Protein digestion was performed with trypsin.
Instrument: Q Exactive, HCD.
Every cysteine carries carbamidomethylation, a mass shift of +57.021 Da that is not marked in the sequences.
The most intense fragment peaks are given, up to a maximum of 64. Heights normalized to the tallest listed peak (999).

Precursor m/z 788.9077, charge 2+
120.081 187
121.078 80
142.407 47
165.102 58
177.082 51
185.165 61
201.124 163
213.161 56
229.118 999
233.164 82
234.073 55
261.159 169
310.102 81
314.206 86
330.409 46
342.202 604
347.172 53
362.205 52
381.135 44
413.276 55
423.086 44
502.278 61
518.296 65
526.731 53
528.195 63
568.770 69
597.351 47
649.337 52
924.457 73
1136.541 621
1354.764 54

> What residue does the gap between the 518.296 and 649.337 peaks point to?
Gap of 131.041 observed, consistent with residue mass 131.040 for methionine (M).

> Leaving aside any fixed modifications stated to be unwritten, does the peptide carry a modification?
No modifications to list.

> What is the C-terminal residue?
K (lysine).

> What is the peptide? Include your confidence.
VEIVPDFQMGVTNK
Confidence: 0.99

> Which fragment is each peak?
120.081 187 immonium F
121.078 80 ?
142.407 47 ?
165.102 58 ?
177.082 51 ?
185.165 61 internal-IV-CO
201.124 163 a2
213.161 56 internal-IV
229.118 999 b2
233.164 82 ?
234.073 55 ?
261.159 169 y2
310.102 81 ?
314.206 86 a3
330.409 46 ?
342.202 604 b3
347.172 53 ?
362.205 52 y3
381.135 44 ?
413.276 55 ?
423.086 44 ?
502.278 61 ?
518.296 65 y5
526.731 53 ?
528.195 63 ?
568.770 69 y10++
597.351 47 ?
649.337 52 y6
924.457 73 y8
1136.541 621 y10
1354.764 54 ?